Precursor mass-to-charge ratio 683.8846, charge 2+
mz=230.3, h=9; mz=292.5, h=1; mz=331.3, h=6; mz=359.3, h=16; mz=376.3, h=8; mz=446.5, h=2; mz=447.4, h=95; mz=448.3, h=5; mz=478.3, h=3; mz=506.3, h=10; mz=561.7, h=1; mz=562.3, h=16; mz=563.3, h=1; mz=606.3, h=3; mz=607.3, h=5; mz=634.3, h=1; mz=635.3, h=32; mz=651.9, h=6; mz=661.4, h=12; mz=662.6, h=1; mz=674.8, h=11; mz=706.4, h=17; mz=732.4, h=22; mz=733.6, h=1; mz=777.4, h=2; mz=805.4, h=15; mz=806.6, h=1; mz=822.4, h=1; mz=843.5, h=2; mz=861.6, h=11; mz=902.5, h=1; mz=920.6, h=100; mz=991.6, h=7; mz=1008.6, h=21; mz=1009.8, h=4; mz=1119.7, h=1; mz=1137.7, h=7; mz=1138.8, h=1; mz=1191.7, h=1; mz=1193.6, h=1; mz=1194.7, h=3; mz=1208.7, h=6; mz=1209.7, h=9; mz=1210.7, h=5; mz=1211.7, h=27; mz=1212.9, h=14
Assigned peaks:
376.3,y1
447.4,y2
562.3,y3
661.4,y4
732.4,y5
861.6,y6
1008.6,y7
359.3,b1
506.3,b2
635.3,b3
706.4,b4
805.4,b5
920.6,b6
843.5,y6-H2O
902.5,b6-H2O
478.3,a2
607.3,a3
777.4,a5
674.8,precursor-H2O^2+
448.3,y2 M+1
563.3,y3 M+1
733.6,y5 M+1
806.6,b5 M+1
1009.8,y7 M+1
Interpretation: (+229.16)-EFEAVDAK(+229.16)
How sure: 99%
Modifications: a TMT 6/10/11-plex tag on the N-terminus and a TMT 6/10/11-plex tag on K8
Error: +0.1 ppm
Backbone bonds with an ion: 7 of 7
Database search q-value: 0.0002
Protein match: Formimidoyltransferase-cyclodeaminase (PAPYR_10839, A0ABQ8U6W1)
Residues: 380-387
Precursor neutral mass: 1365.755 Da

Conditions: Source species: Paratrimastix pyriformis. For digestion, trypsin was used. Note that the data were acquired on Orbitrap Fusion with CID fragmentation. Fragment tolerance: 0.5 m/z.